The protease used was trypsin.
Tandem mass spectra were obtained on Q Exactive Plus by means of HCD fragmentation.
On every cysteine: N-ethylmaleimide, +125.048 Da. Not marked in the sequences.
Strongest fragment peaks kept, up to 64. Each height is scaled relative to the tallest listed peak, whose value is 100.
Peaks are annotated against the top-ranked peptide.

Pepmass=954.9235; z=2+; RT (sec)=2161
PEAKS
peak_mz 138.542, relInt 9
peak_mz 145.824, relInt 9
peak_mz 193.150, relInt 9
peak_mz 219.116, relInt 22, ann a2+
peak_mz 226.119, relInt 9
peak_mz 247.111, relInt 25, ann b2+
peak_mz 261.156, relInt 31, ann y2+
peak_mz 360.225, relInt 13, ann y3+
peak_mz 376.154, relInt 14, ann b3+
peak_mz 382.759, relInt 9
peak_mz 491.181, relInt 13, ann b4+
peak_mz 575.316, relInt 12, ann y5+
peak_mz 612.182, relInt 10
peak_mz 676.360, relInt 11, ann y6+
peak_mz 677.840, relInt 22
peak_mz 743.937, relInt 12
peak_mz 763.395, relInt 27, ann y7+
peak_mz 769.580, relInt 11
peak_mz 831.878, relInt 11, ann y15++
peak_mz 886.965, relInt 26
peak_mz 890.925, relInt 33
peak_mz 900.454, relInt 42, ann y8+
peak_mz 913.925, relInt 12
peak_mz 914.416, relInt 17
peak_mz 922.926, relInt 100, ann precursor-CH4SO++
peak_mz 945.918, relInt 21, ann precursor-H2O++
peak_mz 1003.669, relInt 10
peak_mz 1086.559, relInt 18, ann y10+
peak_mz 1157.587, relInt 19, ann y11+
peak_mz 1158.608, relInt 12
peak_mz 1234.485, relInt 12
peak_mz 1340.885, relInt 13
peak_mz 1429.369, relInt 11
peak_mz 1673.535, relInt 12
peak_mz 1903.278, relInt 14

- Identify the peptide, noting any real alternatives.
  M[Oxidation]VEDNM[Oxidation]ASVHSTSQVNK
Assignment confidence: 99%
Other contenders: n/a

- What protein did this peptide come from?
  Protein purity of essence (poe, Q9VLT5), residues 3909 to 3925.

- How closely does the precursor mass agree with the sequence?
  Against the calculated m/z of 954.9249, the error is -1.5 ppm.

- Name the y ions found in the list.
  y2, y3, y5, y6, y7, y8, y10, y11 and y15.

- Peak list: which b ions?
  b2, b3 and b4.